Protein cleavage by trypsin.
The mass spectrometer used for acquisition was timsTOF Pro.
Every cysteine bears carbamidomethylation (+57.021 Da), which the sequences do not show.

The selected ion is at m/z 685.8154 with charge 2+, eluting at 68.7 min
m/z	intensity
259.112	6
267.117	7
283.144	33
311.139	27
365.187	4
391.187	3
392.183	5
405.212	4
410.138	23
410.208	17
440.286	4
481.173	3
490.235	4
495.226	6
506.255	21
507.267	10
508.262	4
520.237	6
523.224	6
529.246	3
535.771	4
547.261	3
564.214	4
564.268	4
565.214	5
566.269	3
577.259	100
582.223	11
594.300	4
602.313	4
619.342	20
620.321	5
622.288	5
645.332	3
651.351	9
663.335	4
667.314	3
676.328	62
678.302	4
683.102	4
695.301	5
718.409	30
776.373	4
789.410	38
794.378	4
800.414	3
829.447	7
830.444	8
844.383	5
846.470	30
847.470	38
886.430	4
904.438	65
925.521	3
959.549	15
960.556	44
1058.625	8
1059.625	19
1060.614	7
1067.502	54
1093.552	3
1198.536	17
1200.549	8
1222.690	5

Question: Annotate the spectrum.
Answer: {"392.18": "int(YDL)", "410.14": "int(MYD)", "481.17": "int(AMYD)", "520.24": "y4", "523.22": "int(MYDL)", "564.21": "b5-H2O", "577.26": "y5", "582.22": "b5", "667.31": "a6", "676.33": "y6", "695.30": "b6", "776.37": "b7-H2O", "789.41": "y7", "794.38": "b7", "886.43": "y8-H2O", "904.44": "y8", "1067.50": "y9", "1198.54": "y10"}

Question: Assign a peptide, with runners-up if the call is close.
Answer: TAMYDLVGETDR
P(correct): 99%
Runners-up: -

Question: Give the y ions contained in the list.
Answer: y4, y5, y6, y7, y8, y9 and y10.

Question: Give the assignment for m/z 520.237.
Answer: m/z 520.237 represents y4, namely the last 4 residues (ETDR), charge 1+.

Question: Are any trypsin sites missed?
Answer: The peptide contains none.